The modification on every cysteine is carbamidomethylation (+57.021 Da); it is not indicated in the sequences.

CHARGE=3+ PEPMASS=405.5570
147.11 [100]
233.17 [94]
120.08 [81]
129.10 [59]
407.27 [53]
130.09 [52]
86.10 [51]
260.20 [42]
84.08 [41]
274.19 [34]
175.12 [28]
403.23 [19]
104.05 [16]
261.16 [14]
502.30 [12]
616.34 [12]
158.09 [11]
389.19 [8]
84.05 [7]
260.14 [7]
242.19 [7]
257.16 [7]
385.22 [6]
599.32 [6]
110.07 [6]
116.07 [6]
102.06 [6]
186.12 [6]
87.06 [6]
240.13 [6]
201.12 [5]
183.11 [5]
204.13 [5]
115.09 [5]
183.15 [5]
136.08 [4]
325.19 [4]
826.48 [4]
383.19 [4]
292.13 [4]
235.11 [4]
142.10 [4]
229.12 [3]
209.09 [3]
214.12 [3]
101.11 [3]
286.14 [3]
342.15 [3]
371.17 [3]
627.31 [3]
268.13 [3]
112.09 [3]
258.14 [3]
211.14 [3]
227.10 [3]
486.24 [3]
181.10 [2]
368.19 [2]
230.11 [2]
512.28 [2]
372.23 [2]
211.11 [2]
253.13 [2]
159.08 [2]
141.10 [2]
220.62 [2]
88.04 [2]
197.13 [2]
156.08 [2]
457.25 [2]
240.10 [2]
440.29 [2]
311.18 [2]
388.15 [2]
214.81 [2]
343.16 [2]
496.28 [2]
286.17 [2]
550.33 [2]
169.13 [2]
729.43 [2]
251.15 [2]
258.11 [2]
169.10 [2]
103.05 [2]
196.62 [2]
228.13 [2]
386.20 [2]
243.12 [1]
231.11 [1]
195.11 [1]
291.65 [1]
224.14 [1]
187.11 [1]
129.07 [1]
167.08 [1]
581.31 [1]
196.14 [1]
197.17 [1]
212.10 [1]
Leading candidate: MKEPLNVEVR (firm)
Error: +0.2 ppm; Bonds covered: 8 of 9; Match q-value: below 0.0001; Precursor neutral mass: 1213.649 Da; Residues whose order the peaks leave open: M1-K2
Peaks accounted for:
imm. L/I	86.10
imm. K-NH3	84.08
y2	274.19
y1	175.12
y3	403.23
imm. M	104.05
y4	502.30
y5	616.34
y1-NH3	158.09
b3	389.19
imm. E-H2O	84.05
b2	260.14
y2-NH3	257.16
y3-H2O	385.22
imm. E	102.06
imm. N	87.06
PLN internal	325.19
y7	826.48
b4-NH3++	235.11
imm. K	101.11
b3-H2O	371.17
imm. R-NH3	112.09
b4	486.24
NVE internal	343.16
y6	729.43
y3-NH3	386.20
b2-NH3	243.12
b5-NH3++	291.65
b5-H2O	581.31

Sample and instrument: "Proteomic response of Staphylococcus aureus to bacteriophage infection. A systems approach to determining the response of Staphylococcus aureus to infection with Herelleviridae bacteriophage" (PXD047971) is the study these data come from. Derived from Staphylococcus aureus. The sample: strain: SA191REV (sequence type 239); material: cells; medium: LB. Protease: trypsin. Which instrument? Q Exactive HF.